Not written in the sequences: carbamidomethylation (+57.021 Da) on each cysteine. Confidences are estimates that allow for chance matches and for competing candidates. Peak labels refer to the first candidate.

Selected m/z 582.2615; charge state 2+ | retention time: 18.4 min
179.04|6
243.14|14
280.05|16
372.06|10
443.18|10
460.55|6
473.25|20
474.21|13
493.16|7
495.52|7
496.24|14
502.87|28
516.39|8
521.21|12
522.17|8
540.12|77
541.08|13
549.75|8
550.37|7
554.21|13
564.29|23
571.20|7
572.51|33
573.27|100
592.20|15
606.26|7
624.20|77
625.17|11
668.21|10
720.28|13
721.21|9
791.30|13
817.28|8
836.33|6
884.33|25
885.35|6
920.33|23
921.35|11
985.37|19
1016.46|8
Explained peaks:
m/z 179.04: y1 +C
m/z 280.05: y2 +T
m/z 443.18: y3 +Y
m/z 540.12: y4 +P
m/z 668.21: y5 +Q
m/z 496.24: b5
m/z 624.20: b6 +Q
m/z 884.33: b8 +PY
m/z 985.37: b9 +T
m/z 493.16: b9++
m/z 606.26: b6-H2O
m/z 573.27: p-H2O++
m/z 541.08: y4 M+1
m/z 625.17: b6 M+1
m/z 885.35: b8 M+1
Top hit: THTGVQPYTC
How sure: 0.99
PTMs: only the fixed ones
Precursor error: +0.6 ppm
Explained intensity: 55%
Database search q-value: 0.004
Specificity: one end was not made by the enzyme
Order taken from the database: T1-V5

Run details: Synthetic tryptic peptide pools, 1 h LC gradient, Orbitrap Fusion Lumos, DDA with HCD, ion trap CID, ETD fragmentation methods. Sample details: run type: standard; material: synthetic tryptic peptide pool. Which fragmentation method? CID. The fragment scans are low resolution (about ±0.5 m/z). The sample consists of synthetic peptides.